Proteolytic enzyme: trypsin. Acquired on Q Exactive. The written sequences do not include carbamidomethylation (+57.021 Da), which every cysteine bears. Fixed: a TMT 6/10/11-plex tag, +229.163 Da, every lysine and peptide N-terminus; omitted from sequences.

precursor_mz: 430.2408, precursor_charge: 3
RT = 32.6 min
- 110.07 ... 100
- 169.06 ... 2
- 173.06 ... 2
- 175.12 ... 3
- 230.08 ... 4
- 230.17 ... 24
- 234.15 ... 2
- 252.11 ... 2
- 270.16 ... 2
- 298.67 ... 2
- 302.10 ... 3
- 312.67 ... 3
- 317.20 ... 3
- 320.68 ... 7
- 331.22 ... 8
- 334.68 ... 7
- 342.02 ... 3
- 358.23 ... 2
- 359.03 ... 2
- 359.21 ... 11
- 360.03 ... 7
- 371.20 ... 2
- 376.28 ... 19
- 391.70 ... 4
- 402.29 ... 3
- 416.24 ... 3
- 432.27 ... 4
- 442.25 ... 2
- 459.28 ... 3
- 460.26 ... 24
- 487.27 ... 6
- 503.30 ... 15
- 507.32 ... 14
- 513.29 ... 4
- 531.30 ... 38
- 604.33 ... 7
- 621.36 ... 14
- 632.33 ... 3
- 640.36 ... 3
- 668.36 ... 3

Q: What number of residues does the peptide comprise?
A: It contains 7 residues.

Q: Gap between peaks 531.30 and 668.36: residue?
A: The match is histidine (H): gap 137.06, residue mass 137.06.

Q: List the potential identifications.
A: ETAHNMK (0.99)

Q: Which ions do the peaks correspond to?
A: y1 376.28 | y2 507.32 | y3 621.36 | b1 359.21 | b2 460.26 | b3 531.30 | b4 668.36 | b4++ 334.68 | b5++ 391.70 | y3-NH3 604.33 | y4-NH3++ 371.20 | b2-H2O 442.25 | b3-H2O 513.29 | a1 331.22 | a2 432.27 | a3 503.30 | a4 640.36 | int(HN) 252.11 | immonium H 110.07 | tag ion 230.17

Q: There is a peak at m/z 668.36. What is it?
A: Assignment for m/z 668.36: b4, i.e. the first 4 residues (ETAH), charge 1+.

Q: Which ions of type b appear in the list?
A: b1, b2, b3, b4 and b5.

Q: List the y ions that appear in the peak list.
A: y1, y2 and y3.